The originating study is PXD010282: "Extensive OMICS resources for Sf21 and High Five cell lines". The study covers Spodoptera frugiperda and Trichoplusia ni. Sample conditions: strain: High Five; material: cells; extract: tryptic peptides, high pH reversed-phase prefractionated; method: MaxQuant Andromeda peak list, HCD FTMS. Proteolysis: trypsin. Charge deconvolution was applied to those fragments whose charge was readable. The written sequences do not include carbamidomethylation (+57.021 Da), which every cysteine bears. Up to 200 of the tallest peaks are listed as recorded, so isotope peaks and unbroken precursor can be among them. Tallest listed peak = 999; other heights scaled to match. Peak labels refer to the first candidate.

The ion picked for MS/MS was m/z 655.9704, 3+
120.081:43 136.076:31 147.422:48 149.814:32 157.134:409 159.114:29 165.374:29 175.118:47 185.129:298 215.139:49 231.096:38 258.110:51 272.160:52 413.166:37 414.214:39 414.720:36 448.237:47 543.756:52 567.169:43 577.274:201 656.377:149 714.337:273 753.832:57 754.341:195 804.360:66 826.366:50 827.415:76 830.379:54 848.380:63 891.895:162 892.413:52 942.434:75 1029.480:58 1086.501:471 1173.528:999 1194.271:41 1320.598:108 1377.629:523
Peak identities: 175.118: y1 +R, 448.237: y3 +LC, 577.274: y4 +E, 714.337: y5 +H, 827.415: y6 +L, 414.214: y6^2, 942.434: y7 +D, 1029.480: y8 +S, 1086.501: y9 +G, 543.756: y9^2, 1173.528: y10 +S, 1320.598: y11 +F, 1377.629: y12 +G, 753.832: y13^2 +E, 804.360: y14^2 +T, 185.129: b2 +LA, 272.160: b3 +S, 157.134: a2, 231.096: internal TE, 120.081: imm F
ID: LASSTEGFSGSDLHELCR - 99%
Calculated mass: 1964.8898 Da | Mass error: -0.2 ppm | Explained intensity: 77% | Backbone bonds with an ion: 15 of 17 | Taxon: Trichoplusia ni | Precursor neutral mass: 1964.889 Da